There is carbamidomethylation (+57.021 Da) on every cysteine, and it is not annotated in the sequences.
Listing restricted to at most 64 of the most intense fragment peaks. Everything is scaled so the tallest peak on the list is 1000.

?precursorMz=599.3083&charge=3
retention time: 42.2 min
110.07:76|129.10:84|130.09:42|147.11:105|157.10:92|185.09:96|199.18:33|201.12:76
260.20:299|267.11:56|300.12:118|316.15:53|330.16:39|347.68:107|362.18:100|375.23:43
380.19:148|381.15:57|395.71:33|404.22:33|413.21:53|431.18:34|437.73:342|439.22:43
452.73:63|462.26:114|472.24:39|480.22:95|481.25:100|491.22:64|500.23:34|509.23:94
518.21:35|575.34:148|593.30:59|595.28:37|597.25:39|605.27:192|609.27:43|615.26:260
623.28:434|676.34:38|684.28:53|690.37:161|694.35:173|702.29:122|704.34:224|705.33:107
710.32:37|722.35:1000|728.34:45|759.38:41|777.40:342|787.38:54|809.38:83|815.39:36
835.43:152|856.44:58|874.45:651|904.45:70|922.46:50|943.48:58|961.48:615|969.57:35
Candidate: EIHENVISPSDLSDIK
ID confidence: 99%
Molecular formula: C77H126N20O29
Precursor error: +1.7 ppm
Share of listed intensity explained: 88%
Protein: Alpha-2-macroglobulin receptor-associated protein (LRPAP1, P30533)
Protein positions: 198-213
Species: Homo sapiens
Observed mass: 1794.903 Da
Order taken from the database: E1-H3
Identified fragments: 110.07 [Imm-H], 129.10 [y1-H2O], 130.09 [y1-NH3], 147.11 [y1], 157.10 [internal SP-CO], 185.09 [internal SP], 201.12 [internal IS], 260.20 [y2], 267.11 [internal HE], 300.12 [internal PSD], 316.15 [internal SDL], 362.18 [b3-H2O], 375.23 [y3], 380.19 [b3], 381.15 [internal HEN], 413.21 [internal PSDL], 431.18 [internal DLSD], 437.73 [y8++], 452.73 [b8-H2O++], 462.26 [y4], 472.24 [y9-H2O++], 480.22 [internal HENV], 481.25 [y9++], 491.22 [b4-H2O], 500.23 [internal PSDLS], 509.23 [b4], 575.34 [y5], 593.30 [precursor-H2O+++], 595.28 [a5], 605.27 [b5-H2O], 615.26 [internal PSDLSD], 623.28 [b5], 690.37 [y6], 694.35 [a6], 704.34 [b6-H2O], 722.35 [b6], 759.38 [y7-H2O], 777.40 [y7], 835.43 [b7], 856.44 [y8-H2O], 874.45 [y8], 904.45 [b8-H2O], 922.46 [b8], 943.48 [y9-H2O], 961.48 [y9]

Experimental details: The sample comes from Homo sapiens. Method used for fragmentation: HCD.